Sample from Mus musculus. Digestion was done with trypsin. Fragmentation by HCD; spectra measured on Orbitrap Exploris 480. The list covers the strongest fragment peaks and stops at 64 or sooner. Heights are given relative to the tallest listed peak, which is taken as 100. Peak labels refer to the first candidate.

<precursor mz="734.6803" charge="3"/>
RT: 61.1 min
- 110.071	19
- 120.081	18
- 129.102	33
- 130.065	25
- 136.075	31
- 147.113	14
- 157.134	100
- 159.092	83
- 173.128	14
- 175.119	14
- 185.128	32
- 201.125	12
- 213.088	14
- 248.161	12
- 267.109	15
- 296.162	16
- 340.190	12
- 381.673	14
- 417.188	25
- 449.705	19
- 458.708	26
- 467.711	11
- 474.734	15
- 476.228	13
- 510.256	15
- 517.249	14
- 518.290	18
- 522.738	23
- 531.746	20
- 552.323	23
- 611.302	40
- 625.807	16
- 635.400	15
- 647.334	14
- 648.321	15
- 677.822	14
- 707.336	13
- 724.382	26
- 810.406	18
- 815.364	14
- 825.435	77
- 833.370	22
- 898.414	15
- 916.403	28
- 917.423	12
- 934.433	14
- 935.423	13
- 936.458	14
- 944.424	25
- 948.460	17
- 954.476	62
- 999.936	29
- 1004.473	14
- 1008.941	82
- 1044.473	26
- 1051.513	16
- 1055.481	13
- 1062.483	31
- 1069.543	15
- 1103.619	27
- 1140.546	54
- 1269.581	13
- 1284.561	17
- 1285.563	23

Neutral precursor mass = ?
The calculation (m/z − 1.00728) × 3 returns 2201.019 Da.

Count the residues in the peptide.
Length: 18 residues.

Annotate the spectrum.
147.11	y1
248.16	y2
510.26	y4
611.30	y5
724.38	y6
825.44	y7
954.48	y8
1140.55	y9
267.11	b2
517.25	b4
381.67	b6(2+)
833.37	b7
417.19	b7(2+)
934.43	b8
467.71	b8(2+)
1062.48	b9
531.75	b9(2+)
129.10	y1-18
936.46	y8-18
625.81	y10-18(2+)
815.36	b7-18
916.40	b8-18
458.71	b8-18(2+)
1044.47	b9-18
522.74	b9-18(2+)
110.07	Imm-H
120.08	Imm-F
159.09	Imm-W

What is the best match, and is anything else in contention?
EHIHMNATQWETLTDFTK
Probability correct: 99%
Next best: n/a

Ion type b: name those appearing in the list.
b2, b4, b6, b7, b8 and b9.